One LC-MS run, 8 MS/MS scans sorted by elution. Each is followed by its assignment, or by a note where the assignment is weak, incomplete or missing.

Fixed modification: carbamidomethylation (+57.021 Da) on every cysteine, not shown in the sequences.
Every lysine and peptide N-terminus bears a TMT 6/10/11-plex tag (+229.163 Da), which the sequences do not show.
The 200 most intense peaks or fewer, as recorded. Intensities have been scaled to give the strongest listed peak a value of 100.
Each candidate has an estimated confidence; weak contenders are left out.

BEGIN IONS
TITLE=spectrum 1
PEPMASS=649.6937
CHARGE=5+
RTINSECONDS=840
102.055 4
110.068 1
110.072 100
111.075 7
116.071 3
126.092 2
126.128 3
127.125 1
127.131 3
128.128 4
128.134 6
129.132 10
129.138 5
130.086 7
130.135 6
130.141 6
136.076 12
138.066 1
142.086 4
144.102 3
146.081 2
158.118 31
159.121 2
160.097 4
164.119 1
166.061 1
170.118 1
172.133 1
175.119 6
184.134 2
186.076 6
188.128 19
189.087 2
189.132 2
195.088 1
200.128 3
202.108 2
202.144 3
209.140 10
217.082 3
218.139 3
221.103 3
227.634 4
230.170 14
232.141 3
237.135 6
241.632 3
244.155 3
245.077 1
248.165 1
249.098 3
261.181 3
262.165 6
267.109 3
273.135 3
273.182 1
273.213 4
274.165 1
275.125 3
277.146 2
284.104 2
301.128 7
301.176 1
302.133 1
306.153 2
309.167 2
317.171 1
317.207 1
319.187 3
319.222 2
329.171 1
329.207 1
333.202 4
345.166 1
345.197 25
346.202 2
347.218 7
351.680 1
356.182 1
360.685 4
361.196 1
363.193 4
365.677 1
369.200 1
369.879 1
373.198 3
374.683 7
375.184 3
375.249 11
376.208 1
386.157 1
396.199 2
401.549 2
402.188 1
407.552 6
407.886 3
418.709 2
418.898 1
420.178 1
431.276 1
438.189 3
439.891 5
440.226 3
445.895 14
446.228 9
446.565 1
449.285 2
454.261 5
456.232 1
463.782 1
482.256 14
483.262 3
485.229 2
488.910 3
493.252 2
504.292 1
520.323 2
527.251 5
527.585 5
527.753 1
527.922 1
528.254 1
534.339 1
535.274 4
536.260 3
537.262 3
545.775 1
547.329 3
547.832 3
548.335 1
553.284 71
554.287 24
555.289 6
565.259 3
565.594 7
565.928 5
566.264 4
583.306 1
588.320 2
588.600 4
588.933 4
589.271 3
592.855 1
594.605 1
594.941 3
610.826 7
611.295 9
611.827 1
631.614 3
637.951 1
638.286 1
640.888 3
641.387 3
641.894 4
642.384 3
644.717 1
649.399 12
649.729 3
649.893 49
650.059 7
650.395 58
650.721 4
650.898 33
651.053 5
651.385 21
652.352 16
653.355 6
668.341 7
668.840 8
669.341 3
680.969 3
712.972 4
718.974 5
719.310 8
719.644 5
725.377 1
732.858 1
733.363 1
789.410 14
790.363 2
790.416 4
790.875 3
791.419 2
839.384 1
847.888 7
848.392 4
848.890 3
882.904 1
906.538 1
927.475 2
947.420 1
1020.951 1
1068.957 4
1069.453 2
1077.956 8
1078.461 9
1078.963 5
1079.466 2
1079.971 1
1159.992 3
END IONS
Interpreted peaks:
102.055  immonium E
110.072  immonium H
111.075  immonium H M+1
126.128  tag reporter
127.125  tag reporter
127.131  tag reporter
128.128  tag reporter
128.134  tag reporter
129.132  tag reporter
129.138  tag reporter
130.135  tag reporter
130.141  tag reporter
136.076  immonium Y
175.119  y1
189.087  int SE-CO
195.088  int HG
209.140  int HV-CO
217.082  int SE
230.170  whole tag
232.141  y2
237.135  int HV
241.632  b2^2+
245.077  int DE
249.098  int HE-H2O
267.109  int HE
273.135  int YH-CO
275.125  int HH
277.146  y5^2+
301.128  int YH
302.133  int YH M+1
306.153  b3^2+
345.197  b1
346.202  b1 M+1
365.677  b4-H2O^2+
369.200  y3
374.683  b4^2+
375.184  b4^2+ M+1
402.188  y10^3+
407.552  b6^3+
407.886  b6^3+ M+1
438.189  int YHH
445.895  b7^3+
446.228  b7^3+ M+1
446.565  b7^3+ M+2
454.261  a2
456.232  y4
482.256  b2
483.262  b2 M+1
488.910  b8^3+
527.251  b9^3+
527.585  b9^3+ M+1
527.922  b9^3+ M+2
528.254  b9^3+ M+3
535.274  y5-H2O
536.260  y5-NH3
537.262  y5-NH3 M+1
553.284  y5
554.287  y5 M+1
555.289  y5 M+2
565.594  b10^3+
565.928  b10^3+ M+1
566.264  b10^3+ M+2
583.306  a3
588.320  int KDD
594.605  b11^3+
594.941  b11^3+ M+1
610.826  b6^2+
611.295  b3
652.352  y6
653.355  y6 M+1
668.341  b7^2+
668.840  b7^2+ M+1
669.341  b7^2+ M+2
718.974  b14^3+
719.310  b14^3+ M+1
719.644  b14^3+ M+2
725.377  int HKDD
732.858  b8^2+
733.363  b8^2+ M+1
789.410  y7
790.416  y7 M+1
791.419  y7 M+2
847.888  b10^2+
848.392  b10^2+ M+1
848.890  b10^2+ M+2
1068.957  b14-H2O^2+
1069.453  b14-H2O^2+ M+1
1077.956  b14^2+
1078.461  b14^2+ M+1
1078.963  b14^2+ M+2
1079.466  b14^2+ M+3
Peptide call: DHEHKDDEDDSEEDYHHVPSHGR picked at isotope +1
Estimated confidence: 99%

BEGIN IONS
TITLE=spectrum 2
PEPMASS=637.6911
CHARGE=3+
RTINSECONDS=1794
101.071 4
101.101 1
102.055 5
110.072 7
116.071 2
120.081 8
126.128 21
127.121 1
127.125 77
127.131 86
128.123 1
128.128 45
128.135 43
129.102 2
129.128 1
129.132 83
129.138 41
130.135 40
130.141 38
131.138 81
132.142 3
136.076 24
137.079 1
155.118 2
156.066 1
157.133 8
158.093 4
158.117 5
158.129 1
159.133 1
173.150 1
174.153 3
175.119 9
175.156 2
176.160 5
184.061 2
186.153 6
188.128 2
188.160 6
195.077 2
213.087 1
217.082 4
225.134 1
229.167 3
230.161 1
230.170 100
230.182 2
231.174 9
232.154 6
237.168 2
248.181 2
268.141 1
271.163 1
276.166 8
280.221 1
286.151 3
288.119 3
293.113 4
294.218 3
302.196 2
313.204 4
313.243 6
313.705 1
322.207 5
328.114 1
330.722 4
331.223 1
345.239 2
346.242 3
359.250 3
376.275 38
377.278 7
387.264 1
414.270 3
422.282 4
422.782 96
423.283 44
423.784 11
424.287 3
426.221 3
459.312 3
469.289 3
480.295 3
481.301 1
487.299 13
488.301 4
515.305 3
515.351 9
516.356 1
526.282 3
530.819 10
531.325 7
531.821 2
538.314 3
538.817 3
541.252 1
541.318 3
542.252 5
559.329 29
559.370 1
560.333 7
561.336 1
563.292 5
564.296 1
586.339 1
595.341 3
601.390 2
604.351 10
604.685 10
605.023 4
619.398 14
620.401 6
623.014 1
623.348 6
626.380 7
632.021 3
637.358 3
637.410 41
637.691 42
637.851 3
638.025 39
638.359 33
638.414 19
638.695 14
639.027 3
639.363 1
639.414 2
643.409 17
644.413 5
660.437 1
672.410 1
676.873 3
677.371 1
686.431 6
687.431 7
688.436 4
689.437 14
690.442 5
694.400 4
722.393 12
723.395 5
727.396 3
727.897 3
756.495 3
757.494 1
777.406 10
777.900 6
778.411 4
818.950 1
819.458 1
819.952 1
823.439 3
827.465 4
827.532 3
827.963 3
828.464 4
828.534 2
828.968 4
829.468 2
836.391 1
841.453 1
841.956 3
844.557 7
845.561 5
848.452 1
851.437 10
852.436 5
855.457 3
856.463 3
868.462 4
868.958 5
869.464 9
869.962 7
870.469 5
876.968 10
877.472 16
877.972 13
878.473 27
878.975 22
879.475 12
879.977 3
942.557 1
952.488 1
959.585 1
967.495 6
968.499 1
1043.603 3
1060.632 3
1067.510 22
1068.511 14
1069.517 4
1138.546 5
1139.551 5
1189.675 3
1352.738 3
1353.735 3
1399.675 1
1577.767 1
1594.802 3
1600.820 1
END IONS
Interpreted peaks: -
Peptide call: unidentified

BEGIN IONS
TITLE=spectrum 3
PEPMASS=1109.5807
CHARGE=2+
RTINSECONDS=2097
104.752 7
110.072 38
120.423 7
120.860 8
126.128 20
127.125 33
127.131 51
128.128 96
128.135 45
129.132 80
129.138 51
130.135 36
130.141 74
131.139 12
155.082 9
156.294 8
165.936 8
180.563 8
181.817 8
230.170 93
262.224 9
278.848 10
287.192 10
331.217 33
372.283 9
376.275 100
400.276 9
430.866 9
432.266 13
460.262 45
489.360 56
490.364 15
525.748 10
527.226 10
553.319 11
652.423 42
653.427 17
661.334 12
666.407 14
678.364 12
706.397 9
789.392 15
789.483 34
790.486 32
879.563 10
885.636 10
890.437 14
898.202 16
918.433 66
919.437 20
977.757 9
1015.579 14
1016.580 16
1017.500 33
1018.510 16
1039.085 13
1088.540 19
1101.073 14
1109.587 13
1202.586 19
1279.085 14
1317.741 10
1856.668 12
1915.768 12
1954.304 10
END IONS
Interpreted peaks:
110.072  immonium H
126.128  tag reporter
127.125  tag reporter
127.131  tag reporter
128.128  tag reporter
128.135  tag reporter
129.132  tag reporter
129.138  tag reporter
130.135  tag reporter
130.141  tag reporter
131.139  tag reporter
230.170  whole tag
331.217  b1
376.275  y1
432.266  a2
460.262  b2
489.360  y2
490.364  y2 M+1
527.226  int PEHY
652.423  y3
653.427  y3 M+1
661.334  b4
789.392  b5
789.483  y4
790.486  y4 M+1
890.437  a6
918.433  b6
919.437  b6 M+1
1015.579  y6
1016.580  y6 M+1
1017.500  b7
1018.510  b7 M+1
1088.540  b8
1202.586  b9
Peptide call: TESNQEVANPEHYIK picked at isotope +1
Estimated confidence: 99%

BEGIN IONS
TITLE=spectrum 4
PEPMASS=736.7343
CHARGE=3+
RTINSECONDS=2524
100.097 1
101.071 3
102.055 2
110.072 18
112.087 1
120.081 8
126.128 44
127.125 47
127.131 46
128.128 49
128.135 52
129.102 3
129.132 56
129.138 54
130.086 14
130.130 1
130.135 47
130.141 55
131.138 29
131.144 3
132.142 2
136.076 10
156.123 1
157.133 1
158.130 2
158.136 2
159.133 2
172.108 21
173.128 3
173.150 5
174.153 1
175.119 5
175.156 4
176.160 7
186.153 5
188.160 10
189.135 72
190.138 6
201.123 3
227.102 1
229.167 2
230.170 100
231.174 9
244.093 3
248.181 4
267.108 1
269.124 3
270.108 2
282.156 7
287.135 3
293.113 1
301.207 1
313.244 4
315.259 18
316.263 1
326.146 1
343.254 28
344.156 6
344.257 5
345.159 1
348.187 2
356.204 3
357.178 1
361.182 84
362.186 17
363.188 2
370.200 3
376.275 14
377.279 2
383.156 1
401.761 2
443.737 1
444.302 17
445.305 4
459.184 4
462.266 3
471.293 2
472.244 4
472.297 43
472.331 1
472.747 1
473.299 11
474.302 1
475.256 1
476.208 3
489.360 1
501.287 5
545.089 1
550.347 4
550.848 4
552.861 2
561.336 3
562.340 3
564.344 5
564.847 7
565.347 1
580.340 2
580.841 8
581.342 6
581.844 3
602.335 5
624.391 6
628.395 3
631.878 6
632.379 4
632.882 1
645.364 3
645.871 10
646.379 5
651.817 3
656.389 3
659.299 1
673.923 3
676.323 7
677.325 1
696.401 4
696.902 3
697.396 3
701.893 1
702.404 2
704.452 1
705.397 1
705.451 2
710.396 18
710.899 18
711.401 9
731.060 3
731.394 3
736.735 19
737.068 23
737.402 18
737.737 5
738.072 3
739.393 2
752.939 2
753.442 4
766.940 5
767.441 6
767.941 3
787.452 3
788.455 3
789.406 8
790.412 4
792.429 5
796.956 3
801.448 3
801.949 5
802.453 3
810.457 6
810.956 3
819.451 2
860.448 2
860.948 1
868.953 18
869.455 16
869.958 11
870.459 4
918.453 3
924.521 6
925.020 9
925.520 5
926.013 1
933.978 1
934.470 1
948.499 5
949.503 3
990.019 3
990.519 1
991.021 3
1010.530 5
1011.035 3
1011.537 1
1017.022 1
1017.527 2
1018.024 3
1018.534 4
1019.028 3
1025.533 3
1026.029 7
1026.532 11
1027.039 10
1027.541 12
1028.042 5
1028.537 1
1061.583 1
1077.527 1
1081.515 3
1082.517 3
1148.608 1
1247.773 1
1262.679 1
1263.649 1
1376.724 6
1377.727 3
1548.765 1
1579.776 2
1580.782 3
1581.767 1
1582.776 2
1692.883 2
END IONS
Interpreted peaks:
102.055  immonium E
126.128  tag reporter
127.125  tag reporter
127.131  tag reporter
128.128  tag reporter
128.135  tag reporter
129.132  tag reporter
129.138  tag reporter
130.130  tag reporter
130.135  tag reporter
130.141  tag reporter
131.138  tag reporter
131.144  tag reporter
132.142  tag reporter M+1
136.076  immonium Y
172.108  y1-NH3
173.128  int IS-CO
189.135  y1
190.138  y1 M+1
201.123  int IS
227.102  int EP
230.170  whole tag
231.174  whole tag M+1
287.135  y2-NH3
293.113  int YE
315.259  a1
316.263  a1 M+1
343.254  b1
344.156  y3-NH3
344.257  b1 M+1
345.159  y3-NH3 M+1
361.182  y3
362.186  y3 M+1
363.188  y3 M+2
444.302  a2
445.305  a2 M+1
459.184  y4-NH3
472.297  b2
473.299  b2 M+1
474.302  b2 M+2
476.208  y4
564.344  b6^2+
645.871  b7^2+
646.379  b7^2+ M+1
656.389  int PSNK
659.299  y6-NH3
676.323  y6
677.325  y6 M+1
710.396  b8^2+
710.899  b8^2+ M+1
711.401  b8^2+ M+2
731.060  prec-NH3^3+
731.394  prec-NH3^3+ M+1
736.735  prec^3+
737.068  prec^3+ M+1
737.402  prec^3+ M+2
737.737  prec^3+ M+3
766.940  b9^2+
767.441  b9^2+ M+1
767.941  b9^2+ M+2
789.406  y7
790.412  y7 M+1
801.448  b10-H2O^2+
801.949  b10-NH3^2+
802.453  b10-NH3^2+ M+1
810.457  b10^2+
810.956  b10^2+ M+1
819.451  int PSNKY
860.448  y13-NH3^2+
860.948  y13-NH3^2+ M+1
868.953  y13^2+
869.455  y13^2+ M+1
869.958  y13^2+ M+2
870.459  y13^2+ M+3
918.453  y8
948.499  int PSNKYE
949.503  int PSNKYE M+1
1010.530  b14^2+
1011.035  b14^2+ M+1
1011.537  b14^2+ M+2
1081.515  y9
1082.517  y9 M+1
Peptide call: LEPSNKYEISIDGDR(+14.02)
Estimated confidence: 85%

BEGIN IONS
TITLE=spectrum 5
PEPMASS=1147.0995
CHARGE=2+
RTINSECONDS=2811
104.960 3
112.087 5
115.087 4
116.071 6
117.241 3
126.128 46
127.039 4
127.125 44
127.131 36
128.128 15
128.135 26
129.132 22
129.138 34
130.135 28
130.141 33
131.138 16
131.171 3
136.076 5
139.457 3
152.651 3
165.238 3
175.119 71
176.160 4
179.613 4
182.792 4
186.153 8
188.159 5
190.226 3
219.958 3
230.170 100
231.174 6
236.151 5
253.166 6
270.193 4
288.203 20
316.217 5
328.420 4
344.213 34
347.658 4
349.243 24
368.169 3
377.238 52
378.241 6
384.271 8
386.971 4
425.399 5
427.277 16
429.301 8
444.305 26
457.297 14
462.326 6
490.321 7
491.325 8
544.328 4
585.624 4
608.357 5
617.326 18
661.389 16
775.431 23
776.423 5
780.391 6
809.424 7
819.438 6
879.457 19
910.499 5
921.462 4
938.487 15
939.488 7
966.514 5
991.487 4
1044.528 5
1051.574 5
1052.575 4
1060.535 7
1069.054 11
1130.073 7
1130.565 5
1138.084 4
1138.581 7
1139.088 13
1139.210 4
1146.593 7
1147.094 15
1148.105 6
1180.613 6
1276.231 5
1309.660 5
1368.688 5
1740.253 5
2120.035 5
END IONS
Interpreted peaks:
112.087  immonium R-NH3
126.128  tag reporter
127.125  tag reporter
127.131  tag reporter
128.128  tag reporter
128.135  tag reporter
129.132  tag reporter
129.138  tag reporter
130.135  tag reporter
130.141  tag reporter
131.138  tag reporter
136.076  immonium Y
175.119  y1
230.170  whole tag
231.174  whole tag M+1
349.243  a1
377.238  b1
378.241  b1 M+1
427.277  y3-NH3
444.305  y3
462.326  a2
490.321  b2
661.389  b4
775.431  b5
910.499  a6
921.462  b6-NH3
938.487  b6
939.488  b6 M+1
966.514  y9-NH3
1051.574  b7
1052.575  b7 M+1
1138.084  prec-NH3^2+
1138.581  prec-NH3^2+ M+1
1139.088  prec-NH3^2+ M+2
1146.593  prec^2+
1147.094  prec^2+ M+1
1180.613  b8
1309.660  b9
Peptide call: FLGNNYLEEGPVGNDIRR picked at isotope +1
Estimated confidence: 99%

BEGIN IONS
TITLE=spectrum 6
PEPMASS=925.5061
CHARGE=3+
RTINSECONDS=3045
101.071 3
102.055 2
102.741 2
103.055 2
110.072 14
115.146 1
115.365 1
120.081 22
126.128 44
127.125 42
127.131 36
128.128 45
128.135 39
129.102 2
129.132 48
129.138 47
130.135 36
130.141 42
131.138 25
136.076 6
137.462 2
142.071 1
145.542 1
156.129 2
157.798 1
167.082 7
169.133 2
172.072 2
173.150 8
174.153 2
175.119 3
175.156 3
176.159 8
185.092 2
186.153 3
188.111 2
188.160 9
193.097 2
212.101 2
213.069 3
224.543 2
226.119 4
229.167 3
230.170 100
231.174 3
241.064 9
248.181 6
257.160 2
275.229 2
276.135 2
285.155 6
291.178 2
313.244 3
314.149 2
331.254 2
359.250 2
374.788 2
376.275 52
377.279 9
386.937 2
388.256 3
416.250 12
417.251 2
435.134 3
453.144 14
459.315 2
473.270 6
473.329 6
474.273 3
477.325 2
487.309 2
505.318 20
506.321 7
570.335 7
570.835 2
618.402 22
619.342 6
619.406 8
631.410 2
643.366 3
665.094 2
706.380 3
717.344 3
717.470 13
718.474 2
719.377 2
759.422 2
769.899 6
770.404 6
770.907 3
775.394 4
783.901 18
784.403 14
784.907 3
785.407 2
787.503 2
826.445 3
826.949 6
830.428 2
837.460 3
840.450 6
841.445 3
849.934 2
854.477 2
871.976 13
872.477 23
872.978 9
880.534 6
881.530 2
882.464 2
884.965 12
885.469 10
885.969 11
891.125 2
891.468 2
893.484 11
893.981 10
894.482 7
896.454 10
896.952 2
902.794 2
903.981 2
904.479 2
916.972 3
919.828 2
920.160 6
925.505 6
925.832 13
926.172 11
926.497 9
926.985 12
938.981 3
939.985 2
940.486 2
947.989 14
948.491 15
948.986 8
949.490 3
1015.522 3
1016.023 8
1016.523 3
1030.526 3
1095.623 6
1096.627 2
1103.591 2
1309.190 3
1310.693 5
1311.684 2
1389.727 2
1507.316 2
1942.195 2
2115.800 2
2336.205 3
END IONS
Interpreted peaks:
102.055  immonium E
126.128  tag reporter
127.125  tag reporter
127.131  tag reporter
128.128  tag reporter
128.135  tag reporter
129.132  tag reporter
129.138  tag reporter
130.135  tag reporter
130.141  tag reporter
131.138  tag reporter
136.076  immonium Y
230.170  whole tag
231.174  whole tag M+1
359.250  y1-NH3
376.275  y1
377.279  y1 M+1
388.256  a1
416.250  b1
417.251  b1 M+1
473.270  b2
474.273  b2 M+1
487.309  y2-H2O
505.318  y2
506.321  y2 M+1
618.402  y3
619.406  y3 M+1
717.470  y4
718.474  y4 M+1
719.377  b10^2+
775.394  b11-NH3^2+
783.901  b11^2+
784.403  b11^2+ M+1
784.907  b11^2+ M+2
785.407  b11^2+ M+3
840.450  b12^2+
880.534  y5
881.530  y5 M+1
919.828  prec-NH3^3+
920.160  prec-NH3^3+ M+1
925.505  prec^3+
925.832  prec^3+ M+1
926.172  prec^3+ M+2
938.981  b14-H2O^2+
947.989  b14^2+
948.491  b14^2+ M+1
948.986  b14^2+ M+2
949.490  b14^2+ M+3
1095.623  y7
1096.627  y7 M+1
Peptide call: WGPPKDD(-18.01)GGSEITNYVLEK
Estimated confidence: 55%
Alternatives: WGPPKDDGGS(-18.01)EITNYVLEK, 25%

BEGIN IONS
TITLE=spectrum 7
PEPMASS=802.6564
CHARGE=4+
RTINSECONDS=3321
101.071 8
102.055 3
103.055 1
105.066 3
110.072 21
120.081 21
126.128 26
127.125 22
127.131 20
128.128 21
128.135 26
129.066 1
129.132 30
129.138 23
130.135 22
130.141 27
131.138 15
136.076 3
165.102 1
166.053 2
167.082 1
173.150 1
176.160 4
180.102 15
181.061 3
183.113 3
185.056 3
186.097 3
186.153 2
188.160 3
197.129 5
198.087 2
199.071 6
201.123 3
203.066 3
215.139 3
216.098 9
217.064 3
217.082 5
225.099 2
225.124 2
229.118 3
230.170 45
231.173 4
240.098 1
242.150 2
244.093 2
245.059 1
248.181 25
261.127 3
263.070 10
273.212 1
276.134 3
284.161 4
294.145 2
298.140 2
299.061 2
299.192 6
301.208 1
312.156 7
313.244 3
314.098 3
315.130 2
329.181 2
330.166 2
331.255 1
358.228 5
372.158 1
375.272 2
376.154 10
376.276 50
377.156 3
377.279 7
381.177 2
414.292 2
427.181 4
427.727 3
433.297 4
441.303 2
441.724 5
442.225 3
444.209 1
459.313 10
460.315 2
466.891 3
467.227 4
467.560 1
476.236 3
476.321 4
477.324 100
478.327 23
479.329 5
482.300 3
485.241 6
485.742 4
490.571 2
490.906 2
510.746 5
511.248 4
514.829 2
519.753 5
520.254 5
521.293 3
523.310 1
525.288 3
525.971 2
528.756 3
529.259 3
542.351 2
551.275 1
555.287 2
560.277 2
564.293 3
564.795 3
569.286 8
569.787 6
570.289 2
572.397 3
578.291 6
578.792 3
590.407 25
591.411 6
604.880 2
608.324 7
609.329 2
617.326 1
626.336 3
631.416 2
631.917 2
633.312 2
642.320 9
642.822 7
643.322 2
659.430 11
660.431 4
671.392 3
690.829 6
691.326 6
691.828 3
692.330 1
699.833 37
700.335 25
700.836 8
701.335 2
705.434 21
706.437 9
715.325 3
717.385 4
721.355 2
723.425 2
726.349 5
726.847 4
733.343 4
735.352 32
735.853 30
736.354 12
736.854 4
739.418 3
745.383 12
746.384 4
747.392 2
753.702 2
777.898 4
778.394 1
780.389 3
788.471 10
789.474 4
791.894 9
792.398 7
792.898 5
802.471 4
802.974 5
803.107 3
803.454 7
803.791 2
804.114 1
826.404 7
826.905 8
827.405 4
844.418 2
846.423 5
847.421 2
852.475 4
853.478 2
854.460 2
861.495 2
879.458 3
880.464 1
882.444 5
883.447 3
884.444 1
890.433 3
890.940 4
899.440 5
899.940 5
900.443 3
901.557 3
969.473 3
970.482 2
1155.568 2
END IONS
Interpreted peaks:
101.071  immonium Q
102.055  immonium E
110.072  immonium H
126.128  tag reporter
127.125  tag reporter
127.131  tag reporter
128.128  tag reporter
128.135  tag reporter
129.132  tag reporter
129.138  tag reporter
130.135  tag reporter
130.141  tag reporter
131.138  tag reporter
136.076  immonium Y
183.113  int IS-H2O
185.056  int DS-H2O
197.129  int IT-H2O
198.087  int SQ-H2O
199.071  int SE-H2O
201.123  int IS
203.066  int DS
215.139  int IT
216.098  int SQ
217.082  int SE
225.099  int SH
229.118  int LD
230.170  whole tag
231.173  whole tag M+1
242.150  int QL
244.093  int QD
261.127  int LM(+15.99)
263.070  int M(+15.99)D
312.156  int SEL-H2O
315.130  int QDA
329.181  int ISQ
330.166  int SEL
358.228  b1
376.154  int LM(+15.99)D
376.276  y1
377.156  int LM(+15.99)D M+1
377.279  y1 M+1
441.724  b5^2+
442.225  b5^2+ M+1
444.209  int SQLD
459.313  y2-H2O
460.315  y2-H2O M+1
466.891  b10^3+
467.227  b10^3+ M+1
467.560  b10^3+ M+2
476.236  b6-H2O^2+
477.324  y2
478.327  y2 M+1
479.329  y2 M+2
485.241  b6^2+
485.742  b6^2+ M+1
490.571  b11^3+
490.906  b11^3+ M+1
519.753  b7-H2O^2+
520.254  b7-H2O^2+ M+1
521.293  b2
528.756  b7^2+
529.259  b7^2+ M+1
569.286  b8-H2O^2+
569.787  b8-H2O^2+ M+1
570.289  b8-H2O^2+ M+2
572.397  y3-H2O
578.291  b8^2+
578.792  b8^2+ M+1
590.407  y3
591.411  y3 M+1
608.324  b3
609.329  b3 M+1
633.312  b9-H2O^2+
642.320  b9^2+
642.822  b9^2+ M+1
643.322  b9^2+ M+2
690.829  b10-H2O^2+
691.326  b10-NH3^2+
691.828  b10-NH3^2+ M+1
692.330  b10-NH3^2+ M+2
699.833  b10^2+
700.335  b10^2+ M+1
700.836  b10^2+ M+2
701.335  b10^2+ M+3
705.434  y4
706.437  y4 M+1
717.385  a4
726.349  b11-H2O^2+
726.847  b11-H2O^2+ M+1
735.352  b11^2+
735.853  b11^2+ M+1
736.354  b11^2+ M+2
736.854  b11^2+ M+3
745.383  b4
746.384  b4 M+1
747.392  b4 M+2
788.471  y5-CH4SO
789.474  y5-CH4SO M+1
791.894  b12^2+
792.398  b12^2+ M+1
792.898  b12^2+ M+2
826.404  b13-H2O^2+
826.905  b13-H2O^2+ M+1
827.405  b13-H2O^2+ M+2
852.475  y5
853.478  y5 M+1
882.444  b5
883.447  b5 M+1
884.444  b5 M+2
890.433  b14-H2O^2+
890.940  b14-H2O^2+ M+1
899.440  b14^2+
899.940  b14^2+ M+1
900.443  b14^2+ M+2
901.557  y6-CH4SO
969.473  b6
970.482  b6 M+1
1155.568  b8
Peptide call: QYSHHSSVQDAISQLDSELM(+15.99)DITK picked at isotope +1
Estimated confidence: 99%

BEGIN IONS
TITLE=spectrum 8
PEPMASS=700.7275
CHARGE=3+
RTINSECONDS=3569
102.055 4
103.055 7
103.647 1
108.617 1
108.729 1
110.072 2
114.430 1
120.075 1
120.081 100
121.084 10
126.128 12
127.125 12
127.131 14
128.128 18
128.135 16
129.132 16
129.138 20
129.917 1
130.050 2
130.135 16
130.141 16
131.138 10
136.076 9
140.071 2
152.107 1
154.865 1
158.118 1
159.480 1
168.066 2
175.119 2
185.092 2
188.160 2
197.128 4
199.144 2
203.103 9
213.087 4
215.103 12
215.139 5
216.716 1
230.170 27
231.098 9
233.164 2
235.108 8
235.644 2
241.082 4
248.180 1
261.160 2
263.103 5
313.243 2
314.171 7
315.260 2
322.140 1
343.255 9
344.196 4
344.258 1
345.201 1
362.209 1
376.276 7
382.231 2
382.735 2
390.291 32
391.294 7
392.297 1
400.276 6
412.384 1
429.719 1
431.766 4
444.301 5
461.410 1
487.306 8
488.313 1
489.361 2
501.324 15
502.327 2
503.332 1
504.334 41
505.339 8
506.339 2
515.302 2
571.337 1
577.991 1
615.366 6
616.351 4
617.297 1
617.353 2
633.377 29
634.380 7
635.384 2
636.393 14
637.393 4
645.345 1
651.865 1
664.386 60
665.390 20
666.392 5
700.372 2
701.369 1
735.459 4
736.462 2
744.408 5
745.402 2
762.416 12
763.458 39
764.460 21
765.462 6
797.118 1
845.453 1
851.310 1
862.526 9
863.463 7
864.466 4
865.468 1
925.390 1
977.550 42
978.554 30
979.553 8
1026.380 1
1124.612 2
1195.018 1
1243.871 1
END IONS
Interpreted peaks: -
Peptide call: no reliable match

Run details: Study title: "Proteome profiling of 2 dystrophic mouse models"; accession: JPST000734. Biological source: Mus musculus. Conditions of this sample: strain: C57BL/6 background; material: tibialis anterior muscle; health: mixed: healthy and Duchenne muscular dystrophy models; multiplexed genotypes: wild type, mdx, mdx52 (3 mice each); fraction: IEF fraction 64. Digestion: trypsin. The peptide ions were fragmented by HCD; the mass spectrometer was Q Exactive.